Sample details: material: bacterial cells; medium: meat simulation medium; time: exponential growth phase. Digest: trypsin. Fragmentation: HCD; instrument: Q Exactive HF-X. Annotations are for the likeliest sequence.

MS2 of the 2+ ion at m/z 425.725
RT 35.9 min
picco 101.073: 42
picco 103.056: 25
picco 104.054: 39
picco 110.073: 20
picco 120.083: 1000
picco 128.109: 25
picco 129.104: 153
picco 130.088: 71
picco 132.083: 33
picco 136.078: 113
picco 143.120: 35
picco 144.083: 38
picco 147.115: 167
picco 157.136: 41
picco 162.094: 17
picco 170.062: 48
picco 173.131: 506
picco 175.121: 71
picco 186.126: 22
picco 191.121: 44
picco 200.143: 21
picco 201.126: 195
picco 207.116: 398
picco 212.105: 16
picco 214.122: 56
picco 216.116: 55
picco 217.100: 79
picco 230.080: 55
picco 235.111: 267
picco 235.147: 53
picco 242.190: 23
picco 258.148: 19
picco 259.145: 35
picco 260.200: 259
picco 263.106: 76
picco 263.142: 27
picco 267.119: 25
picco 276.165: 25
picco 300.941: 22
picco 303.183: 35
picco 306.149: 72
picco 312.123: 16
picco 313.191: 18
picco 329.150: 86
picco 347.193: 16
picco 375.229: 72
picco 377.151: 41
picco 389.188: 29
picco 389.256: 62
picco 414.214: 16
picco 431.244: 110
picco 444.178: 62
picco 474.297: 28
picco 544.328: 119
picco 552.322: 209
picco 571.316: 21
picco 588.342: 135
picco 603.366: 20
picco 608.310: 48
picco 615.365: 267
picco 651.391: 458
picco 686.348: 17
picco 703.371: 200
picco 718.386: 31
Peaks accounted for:
y1 +K 147.12
y2 +I 260.20
y3 +D 375.23
y4 +V 474.30
y5 +N 588.34
y6 +D 703.37
b2 +FD 263.11
b3 +N 377.15
y1-H2O 129.10
y1-NH3 130.09
y2-H2O 242.19
y5-NH3 571.32
y6-NH3 686.35
a2 235.11
internal DNV 329.15
internal DNVD 444.18
Imm-F 120.08
Rank 1: FDNVDIK, probability 99%
PTMs: none
Elemental formula: C38H59N9O13
Intensity explained: 42%
Backbone bonds with an ion: 6 of 6
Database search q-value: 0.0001
Taxon: Carnobacterium maltaromaticum
Neutral mass: 849.435 Da
Probably mixed in: SFAIQAGR, charge 2, m/z 425.24; its peaks: y1 175.12, y3 303.18, b3 306.15, y4 431.24, y5 544.33, y6 615.37